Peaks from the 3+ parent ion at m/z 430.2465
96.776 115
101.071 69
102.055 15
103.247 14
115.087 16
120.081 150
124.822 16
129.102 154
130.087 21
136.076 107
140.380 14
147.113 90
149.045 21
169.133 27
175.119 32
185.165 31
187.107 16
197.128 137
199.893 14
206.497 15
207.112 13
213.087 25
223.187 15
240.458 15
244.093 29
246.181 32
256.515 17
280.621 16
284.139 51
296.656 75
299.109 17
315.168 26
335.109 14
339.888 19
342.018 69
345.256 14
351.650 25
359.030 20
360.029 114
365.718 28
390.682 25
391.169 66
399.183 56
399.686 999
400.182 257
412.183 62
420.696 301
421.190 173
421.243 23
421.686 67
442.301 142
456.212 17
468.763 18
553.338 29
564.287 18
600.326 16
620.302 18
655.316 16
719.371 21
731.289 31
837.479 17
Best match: TKDQFVQPVVK
Conf.: 90%
Elemental formula: C59H97N15O17
Precursor mass error: -0.8 ppm
Protein match: Osmotically-inducible putative lipoprotein OsmE (osmE, P0ADB2)
Location: 27-37
Taxon: Escherichia coli
Precursor neutral mass: 1287.718 Da
Stretches of unproven order: T1-F5, P8-V9
Interpreted peaks:
ion	m/z
immonium Q	101.071
immonium F	120.081
y1-18	129.102
y1-17	130.087
y1	147.113
y2	246.181
y4	442.301
b4-17	456.212
y5-17	553.338
b5	620.302
b6	719.371

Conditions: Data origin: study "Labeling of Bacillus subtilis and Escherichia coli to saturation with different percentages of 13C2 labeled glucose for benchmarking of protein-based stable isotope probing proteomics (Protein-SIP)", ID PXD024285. Species in the dataset: Escherichia coli and Bacillus subtilis subsp. subtilis 6051-HGW. Recorded for this sample: strain: K12; material: cells; medium: M9 minimal medium with glucose; treatment: glucose-2-13C labeling; dose: 0% 13C2 glucose (natural abundance). Enzyme used for proteolysis: trypsin. The instrument in this experiment was Q Exactive Plus; ions were fragmented by HCD.